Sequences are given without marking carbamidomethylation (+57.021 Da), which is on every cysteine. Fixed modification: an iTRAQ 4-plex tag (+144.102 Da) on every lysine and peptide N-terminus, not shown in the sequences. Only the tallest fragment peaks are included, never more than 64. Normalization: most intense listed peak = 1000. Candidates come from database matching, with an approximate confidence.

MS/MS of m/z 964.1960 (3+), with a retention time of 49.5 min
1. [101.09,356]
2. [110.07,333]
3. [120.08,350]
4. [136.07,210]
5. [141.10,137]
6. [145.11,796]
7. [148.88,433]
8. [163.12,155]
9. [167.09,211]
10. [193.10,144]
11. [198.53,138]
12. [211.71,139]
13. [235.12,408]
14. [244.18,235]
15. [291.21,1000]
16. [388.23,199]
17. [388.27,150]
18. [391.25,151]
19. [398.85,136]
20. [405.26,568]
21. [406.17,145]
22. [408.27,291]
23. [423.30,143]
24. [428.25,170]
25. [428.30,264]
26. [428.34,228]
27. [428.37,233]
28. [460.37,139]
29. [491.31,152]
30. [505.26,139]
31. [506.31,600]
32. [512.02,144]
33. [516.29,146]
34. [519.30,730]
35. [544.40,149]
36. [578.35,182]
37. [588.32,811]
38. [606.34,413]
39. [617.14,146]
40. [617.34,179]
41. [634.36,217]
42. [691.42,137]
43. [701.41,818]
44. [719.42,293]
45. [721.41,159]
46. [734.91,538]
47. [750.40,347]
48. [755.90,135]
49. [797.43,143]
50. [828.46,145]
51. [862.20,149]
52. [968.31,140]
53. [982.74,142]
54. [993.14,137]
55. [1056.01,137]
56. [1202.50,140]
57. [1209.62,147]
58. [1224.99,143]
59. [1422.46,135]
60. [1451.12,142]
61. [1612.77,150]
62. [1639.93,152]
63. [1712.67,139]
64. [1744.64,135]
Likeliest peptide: VFQSLPHENKPLTLSNYQTNK
Confidence: 99%
Lower-ranked matches: none found
Calculated monoisotopic mass: 2889.5714 Da
Error: -1.8 ppm
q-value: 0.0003
Protein: Cystatin-B (CSTB, P04080)
Protein's organism: Homo sapiens
Precursor neutral mass: 2889.566 Da
Residues the ladder does not order: P6-K10, P11-N16
Peak labels:
ion	m/z
immonium H	110.07
immonium F	120.08
immonium Y	136.07
cleaved tag	145.11
internal PH	235.12
b1+	244.18
y1+	291.21
y2-NH3+	388.23
b2+	391.25
y2+	405.26
internal NYQ	406.17
a3+	491.31
y3+	506.31
internal ENK	516.29
b3+	519.30
a4+	578.35
b4-H2O+	588.32
b4+	606.34
y4-NH3+	617.34
y4+	634.36
b5-H2O+	701.41
b5+	719.42
b10++	734.91
internal PHENK	750.40
y5+	797.43

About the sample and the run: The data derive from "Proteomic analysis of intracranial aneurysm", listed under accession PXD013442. Organism of origin: Homo sapiens. The protease here was trypsin. Instrument used: LTQ Orbitrap. Fragmentation used: HCD.